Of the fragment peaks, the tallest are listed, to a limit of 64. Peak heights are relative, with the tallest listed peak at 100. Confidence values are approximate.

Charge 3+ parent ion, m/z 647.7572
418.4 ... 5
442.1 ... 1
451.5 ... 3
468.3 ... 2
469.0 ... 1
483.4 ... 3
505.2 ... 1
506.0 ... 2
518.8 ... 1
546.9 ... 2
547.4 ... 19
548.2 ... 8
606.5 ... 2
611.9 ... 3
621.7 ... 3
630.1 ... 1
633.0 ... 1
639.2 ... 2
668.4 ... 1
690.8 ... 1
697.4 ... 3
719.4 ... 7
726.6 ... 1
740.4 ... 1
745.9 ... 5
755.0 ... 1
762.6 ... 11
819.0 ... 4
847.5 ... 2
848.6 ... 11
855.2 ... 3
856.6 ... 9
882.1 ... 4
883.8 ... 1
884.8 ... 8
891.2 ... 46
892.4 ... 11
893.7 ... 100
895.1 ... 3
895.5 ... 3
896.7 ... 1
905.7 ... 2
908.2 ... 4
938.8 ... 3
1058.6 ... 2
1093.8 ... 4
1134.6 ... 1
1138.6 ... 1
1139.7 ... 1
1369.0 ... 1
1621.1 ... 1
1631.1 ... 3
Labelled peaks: 451.5 -> y1 +K[+304.2071]; 1093.8 -> y4 +PLK[+304.2071]; 547.4 -> y4 2+; 611.9 -> y5 2+ +E; 762.6 -> y8 2+ +STI; 418.4 -> b1 +[+304.2071]-L; 606.5 -> b3 +ST; 719.4 -> b4 +I; 848.6 -> b5 +E; 745.9 -> b8 2+ +PLK[+304.2071]
Suggested sequence: [+304.2071]-LSTIEPLK[+304.2071]K[+304.2071] (0.99)
Chemical formula: C71[13C]21H160N14[15N]6O23
Mass error: +0.3 ppm
Matched intensity: 21%
Cleavages seen: 5 of 8
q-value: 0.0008
From protein: Acidic leucine-rich nuclear phosphoprotein 32 family member A (Anp32a, O35381)
Position in protein: 103-111
Protein's organism: Mus musculus
Cleavage: one end was not made by the enzyme
Stretches of unproven order: S2-T3, P6-K8

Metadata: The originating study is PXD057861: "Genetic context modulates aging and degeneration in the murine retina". Organism(s): Mus musculus. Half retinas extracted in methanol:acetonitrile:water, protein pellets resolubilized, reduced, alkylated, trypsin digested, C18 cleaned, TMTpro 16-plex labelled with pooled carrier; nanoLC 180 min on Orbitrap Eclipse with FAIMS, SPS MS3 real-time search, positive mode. Conditions of this sample: material: retina; mixed conditions: nine mouse strains at 4, 12 and 18 months, both sexes, plus pooled carrier channel. Digest: trypsin. Instrument: Orbitrap Eclipse; fragmentation: CID. Fragment tolerance: 0.5 m/z.